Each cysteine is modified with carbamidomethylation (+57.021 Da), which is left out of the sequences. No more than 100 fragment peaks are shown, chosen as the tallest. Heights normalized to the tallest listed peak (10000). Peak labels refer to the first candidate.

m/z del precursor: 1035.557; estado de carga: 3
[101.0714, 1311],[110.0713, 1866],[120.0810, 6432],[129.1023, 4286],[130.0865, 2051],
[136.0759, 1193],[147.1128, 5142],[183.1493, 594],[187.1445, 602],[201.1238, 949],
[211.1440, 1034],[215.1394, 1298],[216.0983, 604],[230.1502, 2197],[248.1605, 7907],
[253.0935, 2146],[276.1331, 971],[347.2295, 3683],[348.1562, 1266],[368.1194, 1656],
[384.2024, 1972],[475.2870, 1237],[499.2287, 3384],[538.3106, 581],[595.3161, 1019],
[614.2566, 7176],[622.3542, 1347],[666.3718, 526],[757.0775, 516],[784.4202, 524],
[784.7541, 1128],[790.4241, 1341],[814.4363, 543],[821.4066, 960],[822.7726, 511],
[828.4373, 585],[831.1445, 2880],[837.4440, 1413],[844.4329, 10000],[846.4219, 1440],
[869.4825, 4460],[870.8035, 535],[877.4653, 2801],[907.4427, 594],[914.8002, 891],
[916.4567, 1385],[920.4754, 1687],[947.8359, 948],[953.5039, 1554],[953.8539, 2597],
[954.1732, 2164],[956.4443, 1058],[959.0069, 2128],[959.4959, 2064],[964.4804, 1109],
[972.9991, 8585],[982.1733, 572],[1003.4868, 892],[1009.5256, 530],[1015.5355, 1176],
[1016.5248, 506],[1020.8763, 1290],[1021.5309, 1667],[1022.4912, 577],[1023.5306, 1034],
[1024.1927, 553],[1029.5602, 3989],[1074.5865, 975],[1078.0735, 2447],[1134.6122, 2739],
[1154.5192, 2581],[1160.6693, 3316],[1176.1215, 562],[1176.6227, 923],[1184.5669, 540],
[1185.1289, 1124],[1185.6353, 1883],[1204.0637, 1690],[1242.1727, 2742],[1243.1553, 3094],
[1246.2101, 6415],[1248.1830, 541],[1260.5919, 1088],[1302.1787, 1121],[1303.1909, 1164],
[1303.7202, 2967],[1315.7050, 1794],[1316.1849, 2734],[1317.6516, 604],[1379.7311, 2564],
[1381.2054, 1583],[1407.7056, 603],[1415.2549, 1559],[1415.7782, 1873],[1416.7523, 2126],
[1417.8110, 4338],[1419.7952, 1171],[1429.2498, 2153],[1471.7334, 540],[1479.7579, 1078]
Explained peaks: 147.1128 [y1 +K], 248.1605 [y2 +T], 347.2295 [y3 +V], 475.2870 [y4 +Q], 622.3542 [y5 +F], 837.4440 [y7 +TN], 1160.6693 [y10 +PLL], 1417.8110 [y13 +SGI], 1246.2101 [y22^2], 1303.7202 [y23^2 +N[Deamidated]], 953.5039 [y25^3 +HD], 384.2024 [b3 +FVH], 499.2287 [b4 +D], 614.2566 [b5 +N[Deamidated]], 844.4329 [b14^2], 916.4567 [b16^2 +SG], 972.9991 [b17^2 +I], 1021.5309 [b18^2 +P], 1078.0735 [b19^2 +L], 1134.6122 [b20^2 +L], 1185.1289 [b21^2 +T], 1242.1727 [b22^2 +N], 1315.7050 [b23^2 +F], 1379.7311 [b24^2 +Q], 1429.2498 [b25^2 +V], 1479.7579 [b26^2 +T], 129.1023 [y1-H2O], 130.0865 [y1-NH3], 230.1502 [y2-H2O], 907.4427 [b16-H2O^2], 964.4804 [b17-NH3^2], 1176.1215 [b21-H2O^2], 1176.6227 [b21-NH3^2], 1029.5602 [parent-H2O^3], 183.1493 [internal-IP-CO], 187.1445 [internal-LT-CO], 201.1238 [internal-VT], 211.1440 [internal-IP], 215.1394 [internal-LT], 216.0983 [internal-TN], 253.0935 [internal-HD], 276.1331 [internal-FQ], 368.1194 [internal-HDN[Deamidated]], 101.0714 [imm. Q], 110.0713 [imm. H], 120.0810 [imm. F], 136.0759 [imm. Y], 1185.6353 [b21^2 M+1]
Leading candidate: FVHDN[Deamidated]YVIRRTAVDSGIPLLTNFQVTK - 99%
PTMs: deamidation on N5; Calculated monoisotopic mass: 3103.6455 Da; Cleavages seen: 16 of 26; Organism: Homo sapiens; Measured neutral mass: 3103.649 Da

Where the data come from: Species: Homo sapiens. Sample details: method: Q Exactive, LC-MS/MS. Digestion protease: trypsin. Fragmentation: HCD.